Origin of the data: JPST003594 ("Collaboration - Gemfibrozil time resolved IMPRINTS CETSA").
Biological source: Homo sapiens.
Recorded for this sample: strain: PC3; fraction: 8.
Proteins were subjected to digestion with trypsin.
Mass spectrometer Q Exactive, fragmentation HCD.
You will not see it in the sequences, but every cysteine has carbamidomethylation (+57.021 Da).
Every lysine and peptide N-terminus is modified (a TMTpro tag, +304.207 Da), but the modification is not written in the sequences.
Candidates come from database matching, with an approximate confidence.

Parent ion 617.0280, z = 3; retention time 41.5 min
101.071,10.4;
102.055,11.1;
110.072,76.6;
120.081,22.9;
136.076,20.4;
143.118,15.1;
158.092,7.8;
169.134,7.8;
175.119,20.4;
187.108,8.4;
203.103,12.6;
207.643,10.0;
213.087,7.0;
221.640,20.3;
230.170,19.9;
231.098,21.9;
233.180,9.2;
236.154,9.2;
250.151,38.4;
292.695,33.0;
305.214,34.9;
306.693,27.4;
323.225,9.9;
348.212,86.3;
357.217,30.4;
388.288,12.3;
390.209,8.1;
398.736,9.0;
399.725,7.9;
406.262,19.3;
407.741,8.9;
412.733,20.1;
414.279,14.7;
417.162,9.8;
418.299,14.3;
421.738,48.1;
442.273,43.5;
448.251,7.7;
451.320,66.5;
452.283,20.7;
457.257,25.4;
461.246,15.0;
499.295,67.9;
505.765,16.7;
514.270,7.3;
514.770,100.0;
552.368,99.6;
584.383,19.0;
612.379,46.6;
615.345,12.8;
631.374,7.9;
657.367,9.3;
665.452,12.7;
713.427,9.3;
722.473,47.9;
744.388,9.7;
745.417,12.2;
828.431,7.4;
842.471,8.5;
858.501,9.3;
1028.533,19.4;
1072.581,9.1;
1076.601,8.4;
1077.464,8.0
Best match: HGLTEADVGITK - 0.99
Calculated monoisotopic mass: 1848.0602 Da
Cleavages seen: 11 of 11
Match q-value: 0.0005
Source protein: Pseudouridylate synthase 7 homolog (PUS7, Q96PZ0)
Species: Homo sapiens
Measured neutral mass: 1848.062 Da
Order not shown by the fragments: none
Identified fragments: 102.055 = imm(E), 110.072 = imm(H), 203.103 = TE-CO internal, 213.087 = TE-H2O internal, 221.640 = b1²⁺, 231.098 = TE internal, 250.151 = b2²⁺, 305.214 = tag ion, 306.693 = b3²⁺, 348.212 = b4-H2O²⁺, 357.217 = b4²⁺, 412.733 = b5-H2O²⁺, 414.279 = a1, 417.162 = TEAD internal, 421.738 = b5²⁺, 442.273 = b1, 448.251 = b6-H2O²⁺, 451.320 = y1, 457.257 = b6²⁺, 499.295 = b2, 505.765 = b7-H2O²⁺, 514.770 = b7²⁺, 552.368 = y2, 584.383 = a3, 612.379 = b3, 665.452 = y3, 713.427 = b4, 722.473 = y4, 842.471 = b5, 1028.533 = b7
Apparently also in the isolation window: FYEQM[Oxidation]NGPVAGASR, charge 3, m/z 616.31; its peaks: 175.119 = y1, 390.209 = y4, 461.246 = y5, 615.345 = b2, 657.367 = y7, 744.388 = b3, 828.431 = y9